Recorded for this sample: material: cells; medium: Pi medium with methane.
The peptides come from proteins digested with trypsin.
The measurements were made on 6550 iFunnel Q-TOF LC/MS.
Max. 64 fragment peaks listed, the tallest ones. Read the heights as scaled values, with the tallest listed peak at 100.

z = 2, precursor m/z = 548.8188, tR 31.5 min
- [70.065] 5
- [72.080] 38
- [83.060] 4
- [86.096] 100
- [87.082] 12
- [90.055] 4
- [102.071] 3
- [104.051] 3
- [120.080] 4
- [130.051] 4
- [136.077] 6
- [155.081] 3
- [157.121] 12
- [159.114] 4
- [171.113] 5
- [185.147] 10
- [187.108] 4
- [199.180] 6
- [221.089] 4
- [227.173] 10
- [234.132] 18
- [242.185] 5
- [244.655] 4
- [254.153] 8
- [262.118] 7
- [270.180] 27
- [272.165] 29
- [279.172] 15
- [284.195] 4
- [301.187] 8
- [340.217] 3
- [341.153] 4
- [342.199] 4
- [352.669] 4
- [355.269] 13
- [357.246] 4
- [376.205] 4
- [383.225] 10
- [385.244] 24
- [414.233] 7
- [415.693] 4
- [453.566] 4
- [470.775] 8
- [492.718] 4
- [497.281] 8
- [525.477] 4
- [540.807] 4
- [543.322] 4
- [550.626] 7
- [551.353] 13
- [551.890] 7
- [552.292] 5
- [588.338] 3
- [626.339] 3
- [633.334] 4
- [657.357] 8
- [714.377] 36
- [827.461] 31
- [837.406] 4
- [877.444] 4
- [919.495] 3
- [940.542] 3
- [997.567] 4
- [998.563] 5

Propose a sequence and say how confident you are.
VGILGDLQGPK
Estimated confidence: almost certain, 99%

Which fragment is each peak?
P immonium = 70.065, V immonium = 72.080, L/I immonium = 86.096, internal GP = 155.081, internal GI = 171.113, internal IL-CO = 199.180, internal IL = 227.173, a3 = 242.185, b3 = 270.180, internal GIL = 284.195, y3 = 301.187, y8²⁺ = 414.233, y9²⁺ = 470.775, y6 = 657.357, y7 = 714.377, y8 = 827.461, y9 = 940.542, y10 = 997.567